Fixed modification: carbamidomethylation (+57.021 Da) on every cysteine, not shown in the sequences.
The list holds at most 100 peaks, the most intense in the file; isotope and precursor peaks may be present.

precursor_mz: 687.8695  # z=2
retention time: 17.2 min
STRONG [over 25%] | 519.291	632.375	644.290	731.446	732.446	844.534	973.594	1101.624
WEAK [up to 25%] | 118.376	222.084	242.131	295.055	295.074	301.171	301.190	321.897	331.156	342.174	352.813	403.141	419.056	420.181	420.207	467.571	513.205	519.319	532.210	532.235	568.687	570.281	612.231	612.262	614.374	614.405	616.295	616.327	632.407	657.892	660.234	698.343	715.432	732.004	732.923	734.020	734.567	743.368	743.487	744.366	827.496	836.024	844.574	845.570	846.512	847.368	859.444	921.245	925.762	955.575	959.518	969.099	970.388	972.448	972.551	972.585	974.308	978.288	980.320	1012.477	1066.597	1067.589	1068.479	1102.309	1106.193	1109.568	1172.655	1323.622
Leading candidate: SDAEQLVLSLSGR
Conf.: 99%
Mods: none | Formula: C57H99N17O22 | Explained intensity: 55% | Observed mass: 1373.724 Da | Order taken from the database: S1-D2, S9-R13
Peaks accounted for:
403.141	b4+
513.205	b5-H2O+
519.291	y5+
614.374	y6-H2O+
616.295	a6+
632.375	y6+
644.290	b6+
731.446	y7+
743.368	b7+
827.496	y8-NH3+
844.534	y8+
955.575	y9-NH3+
972.585	y9+
1101.624	y10+
1172.655	y11+

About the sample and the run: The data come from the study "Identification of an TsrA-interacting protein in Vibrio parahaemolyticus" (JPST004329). Conditions of this sample: organism: Vibrio parahaemolyticus; strain: RIMD2210633. Digest: trypsin.